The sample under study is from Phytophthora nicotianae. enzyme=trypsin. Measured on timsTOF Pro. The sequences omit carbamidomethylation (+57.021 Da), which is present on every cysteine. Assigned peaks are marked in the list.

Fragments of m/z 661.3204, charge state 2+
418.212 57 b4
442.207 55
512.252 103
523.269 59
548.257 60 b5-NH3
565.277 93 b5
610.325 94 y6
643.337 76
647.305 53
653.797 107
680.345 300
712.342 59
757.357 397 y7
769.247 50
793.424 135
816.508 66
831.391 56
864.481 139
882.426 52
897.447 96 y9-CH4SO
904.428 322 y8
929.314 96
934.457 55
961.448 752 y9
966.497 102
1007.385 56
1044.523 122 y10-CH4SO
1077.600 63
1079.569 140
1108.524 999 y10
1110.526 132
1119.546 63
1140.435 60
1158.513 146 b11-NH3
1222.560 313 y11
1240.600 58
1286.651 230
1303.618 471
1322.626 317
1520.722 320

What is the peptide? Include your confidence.
- VNFGFM[Oxidation]FSATGK: 99%

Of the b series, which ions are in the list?
b4 and b5.

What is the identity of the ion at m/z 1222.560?
The signal at m/z 1222.560 is annotated y11: the last 11 residues (NFGFMFSATGK), charge 1+.